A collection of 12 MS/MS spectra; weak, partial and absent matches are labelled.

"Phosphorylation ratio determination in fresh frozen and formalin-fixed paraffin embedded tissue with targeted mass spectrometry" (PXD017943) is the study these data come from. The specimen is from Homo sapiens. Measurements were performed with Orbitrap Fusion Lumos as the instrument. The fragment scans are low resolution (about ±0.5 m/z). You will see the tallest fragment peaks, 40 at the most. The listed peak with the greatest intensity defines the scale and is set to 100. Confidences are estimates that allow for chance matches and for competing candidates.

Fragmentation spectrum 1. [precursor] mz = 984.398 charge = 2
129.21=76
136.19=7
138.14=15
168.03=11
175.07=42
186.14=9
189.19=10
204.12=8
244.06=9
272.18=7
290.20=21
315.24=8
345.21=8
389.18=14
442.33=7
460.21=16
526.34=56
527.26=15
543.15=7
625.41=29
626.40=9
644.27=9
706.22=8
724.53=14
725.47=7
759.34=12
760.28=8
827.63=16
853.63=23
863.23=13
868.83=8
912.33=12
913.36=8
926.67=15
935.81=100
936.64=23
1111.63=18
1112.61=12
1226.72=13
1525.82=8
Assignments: nothing assigned
Leading candidate: unassigned

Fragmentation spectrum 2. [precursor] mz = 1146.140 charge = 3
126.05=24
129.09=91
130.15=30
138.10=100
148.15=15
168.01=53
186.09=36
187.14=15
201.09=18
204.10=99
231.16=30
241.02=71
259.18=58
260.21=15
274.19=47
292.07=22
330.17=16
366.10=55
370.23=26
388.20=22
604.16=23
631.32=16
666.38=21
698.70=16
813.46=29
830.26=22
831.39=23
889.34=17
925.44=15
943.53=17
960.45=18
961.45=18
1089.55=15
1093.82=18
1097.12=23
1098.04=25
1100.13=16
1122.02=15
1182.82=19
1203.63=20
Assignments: nothing assigned
Leading candidate: unidentified

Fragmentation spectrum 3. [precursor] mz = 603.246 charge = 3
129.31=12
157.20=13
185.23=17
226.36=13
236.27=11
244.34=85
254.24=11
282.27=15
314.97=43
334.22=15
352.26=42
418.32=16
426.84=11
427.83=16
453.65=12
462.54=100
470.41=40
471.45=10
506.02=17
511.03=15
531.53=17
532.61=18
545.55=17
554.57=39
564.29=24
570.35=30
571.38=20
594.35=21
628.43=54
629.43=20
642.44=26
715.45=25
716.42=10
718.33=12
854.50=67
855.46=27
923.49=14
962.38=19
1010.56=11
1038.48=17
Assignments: nothing assigned
Leading candidate: no peptide assigned

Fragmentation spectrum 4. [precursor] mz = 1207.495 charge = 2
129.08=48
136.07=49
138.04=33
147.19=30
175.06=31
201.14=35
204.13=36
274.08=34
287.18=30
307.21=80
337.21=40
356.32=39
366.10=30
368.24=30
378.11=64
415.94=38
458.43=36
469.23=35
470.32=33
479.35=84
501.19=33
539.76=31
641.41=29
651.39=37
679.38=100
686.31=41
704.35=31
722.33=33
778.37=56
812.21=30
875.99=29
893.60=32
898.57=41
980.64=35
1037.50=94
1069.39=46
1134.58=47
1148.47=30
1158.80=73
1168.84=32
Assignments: nothing assigned
Leading candidate: not identified

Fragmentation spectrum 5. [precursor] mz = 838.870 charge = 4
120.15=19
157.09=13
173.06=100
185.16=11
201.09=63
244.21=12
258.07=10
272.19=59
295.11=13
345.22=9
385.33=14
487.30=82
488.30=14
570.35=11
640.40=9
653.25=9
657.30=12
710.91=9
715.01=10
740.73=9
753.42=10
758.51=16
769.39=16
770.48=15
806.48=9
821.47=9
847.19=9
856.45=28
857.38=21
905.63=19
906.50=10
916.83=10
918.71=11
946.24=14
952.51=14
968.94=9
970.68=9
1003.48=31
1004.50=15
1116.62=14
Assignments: nothing assigned
Leading candidate: unknown

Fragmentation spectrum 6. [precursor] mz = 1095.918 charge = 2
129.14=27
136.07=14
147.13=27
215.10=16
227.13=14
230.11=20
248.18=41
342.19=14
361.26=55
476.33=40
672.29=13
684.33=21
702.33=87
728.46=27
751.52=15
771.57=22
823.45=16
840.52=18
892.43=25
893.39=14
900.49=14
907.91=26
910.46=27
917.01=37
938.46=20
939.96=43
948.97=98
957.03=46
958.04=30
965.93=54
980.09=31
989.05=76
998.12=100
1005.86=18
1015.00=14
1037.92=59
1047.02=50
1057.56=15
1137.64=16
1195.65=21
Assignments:
147.13 → y1
248.18 → y2
361.26 → y3
476.33 → y4
702.33 → y6
728.46 → b6
129.14 → y1-H2O
230.11 → y2-H2O
684.33 → y6-H2O
938.46 → y8-H3PO4
1057.56 → b9-H3PO4
215.10 → a2
910.46 → b8-H3PO4 or y14(2+)
1047.02 → p-H3PO4(2+)
Leading candidate: ELEAERS[Phospho]LM[Oxidation]S[Phospho]S[Phospho]PEDLTK
How sure: 99%
PTMs: phosphorylation on S7, oxidation on M9, phosphorylation on S10 and phosphorylation on S11; Protein's organism: Homo sapiens; Order taken from the database: E1-R6, S7-S11, P12-E13

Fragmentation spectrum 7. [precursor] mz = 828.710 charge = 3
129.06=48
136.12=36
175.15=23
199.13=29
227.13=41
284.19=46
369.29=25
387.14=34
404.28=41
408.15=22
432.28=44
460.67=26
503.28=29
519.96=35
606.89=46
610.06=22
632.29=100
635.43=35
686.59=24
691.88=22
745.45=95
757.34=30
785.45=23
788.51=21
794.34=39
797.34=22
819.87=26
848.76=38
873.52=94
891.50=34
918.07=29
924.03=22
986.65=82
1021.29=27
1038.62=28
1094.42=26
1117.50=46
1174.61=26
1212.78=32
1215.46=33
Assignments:
175.15 → y1
404.28 → y3
503.28 → y4
632.29 → y5
745.45 → y6
873.52 → y7
986.65 → y8
1212.78 → y10
606.89 → y10(2+)
635.43 → y11(2+)
387.14 → b3
1215.46 → b11
794.34 → b8-H3PO4
1117.50 → b11-H3PO4
1174.61 → b12-H3PO4
757.34 → b15-H3PO4(2+)
918.07 → b17-H2O(2+)
797.34 → b15-H2O(2+) or y14(2+)
Leading candidate: C[Carbamidomethyl]PEPPSGS[Phospho]PPEGPEIQLEVTQR
How sure: 70%
Other contenders: C[Carbamidomethyl]PEPPS[Phospho]GSPPEGPEIQLEVTQR (30%)
These differ only in where the modification sits.
Protein's organism: Homo sapiens

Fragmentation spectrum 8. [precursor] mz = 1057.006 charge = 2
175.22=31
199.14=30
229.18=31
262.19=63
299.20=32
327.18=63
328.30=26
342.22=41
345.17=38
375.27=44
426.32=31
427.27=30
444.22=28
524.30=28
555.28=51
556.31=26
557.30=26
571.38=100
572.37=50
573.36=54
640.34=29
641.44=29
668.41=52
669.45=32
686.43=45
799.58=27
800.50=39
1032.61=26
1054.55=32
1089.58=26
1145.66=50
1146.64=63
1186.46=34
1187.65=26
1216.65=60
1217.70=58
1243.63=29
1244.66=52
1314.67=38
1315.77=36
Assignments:
175.22 → y1
262.19 → y2
375.27 → y3
571.38 → y5
1186.46 → y11
1243.63 → y12
1314.67 → y13
345.17 → b4
444.22 → b5
573.36 → b6
686.43 → b7
799.58 → b8
640.34 → y6-H3PO4
800.50 → y7-H3PO4
1145.66 → y12-H3PO4
1216.65 → y13-H3PO4
327.18 → b4-H2O
426.32 → b5-H2O
555.28 → b6-H2O
668.41 → b7-H2O
572.37 → y5 13C
1187.65 → y11 13C
1217.70 → y13-H3PO4 13C
1315.77 → y13 13C
Leading candidate: SGSIVELIAGGGSSC[Carbamidomethyl]S[Phospho]PVLSR
How sure: 85%
Other contenders: SGSIVELIAGGGSS[Phospho]C[Carbamidomethyl]SPVLSR (10%); SGSIVELIAGGGS[Phospho]SC[Carbamidomethyl]SPVLSR (5%)
These differ only in where the modification sits.
PTMs: carbamidomethylation on C15 and phosphorylation on S16; Protein's organism: Homo sapiens; Order taken from the database: S1-I4, G11-S16, P17-V18

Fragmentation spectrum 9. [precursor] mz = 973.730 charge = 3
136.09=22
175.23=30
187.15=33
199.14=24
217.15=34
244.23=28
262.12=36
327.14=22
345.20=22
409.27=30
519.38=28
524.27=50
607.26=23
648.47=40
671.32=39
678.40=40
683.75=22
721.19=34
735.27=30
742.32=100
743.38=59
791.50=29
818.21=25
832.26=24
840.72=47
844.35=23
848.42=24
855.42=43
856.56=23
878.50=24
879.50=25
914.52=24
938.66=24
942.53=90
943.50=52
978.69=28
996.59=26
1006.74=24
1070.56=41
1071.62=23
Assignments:
175.23 → y1
262.12 → y2
409.27 → y3
524.27 → y4
671.32 → y5
742.32 → y6
855.42 → y7
942.53 → y8
1070.56 → y9
217.15 → b2
345.20 → b3
519.38 → b5
244.23 → y2-H2O
978.69 → y17-H3PO4(2+)
199.14 → b2-H2O
327.14 → b3-H2O
735.27 → b7-H2O
848.42 → b8-H2O
743.38 → y6 13C
856.56 → y7 13C
943.50 → y8 13C
1071.62 → y9 13C
Leading candidate: SEQSSM[Oxidation]SIEFGQES[Phospho]PEQSLAM[Oxidation]DFSR
How sure: 75%
Other contenders: SEQSSM[Oxidation]S[Phospho]IEFGQESPEQSLAM[Oxidation]DFSR (10%); SEQSS[Phospho]M[Oxidation]SIEFGQESPEQSLAM[Oxidation]DFSR (5%)
These differ only in where the modification sits.
Protein's organism: Homo sapiens

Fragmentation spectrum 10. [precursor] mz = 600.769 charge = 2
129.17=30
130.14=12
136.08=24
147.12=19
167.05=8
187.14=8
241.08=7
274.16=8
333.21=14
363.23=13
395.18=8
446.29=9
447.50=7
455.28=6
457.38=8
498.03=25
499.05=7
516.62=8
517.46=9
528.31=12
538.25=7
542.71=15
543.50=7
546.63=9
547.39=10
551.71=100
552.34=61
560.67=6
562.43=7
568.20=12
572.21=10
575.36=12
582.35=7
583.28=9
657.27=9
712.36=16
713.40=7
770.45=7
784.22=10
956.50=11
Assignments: nothing assigned
Leading candidate: no confident match

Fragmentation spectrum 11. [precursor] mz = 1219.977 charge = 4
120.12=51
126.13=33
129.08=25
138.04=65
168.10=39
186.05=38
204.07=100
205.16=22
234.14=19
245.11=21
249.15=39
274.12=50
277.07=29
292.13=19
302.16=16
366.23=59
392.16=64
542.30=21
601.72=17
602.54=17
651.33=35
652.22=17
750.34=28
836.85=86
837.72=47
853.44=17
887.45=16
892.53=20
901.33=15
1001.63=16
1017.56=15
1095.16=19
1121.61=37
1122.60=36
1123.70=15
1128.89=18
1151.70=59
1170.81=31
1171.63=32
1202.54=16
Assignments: nothing assigned
Leading candidate: unassigned

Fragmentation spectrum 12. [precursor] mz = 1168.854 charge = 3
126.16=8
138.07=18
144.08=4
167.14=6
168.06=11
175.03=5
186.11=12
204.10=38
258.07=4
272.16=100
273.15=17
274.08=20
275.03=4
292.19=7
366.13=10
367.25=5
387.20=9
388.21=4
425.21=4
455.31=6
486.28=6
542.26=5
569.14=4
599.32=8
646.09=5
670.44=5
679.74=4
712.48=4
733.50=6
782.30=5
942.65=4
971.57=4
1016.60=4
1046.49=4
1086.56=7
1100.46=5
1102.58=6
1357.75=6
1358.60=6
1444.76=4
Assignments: nothing assigned
Leading candidate: unidentified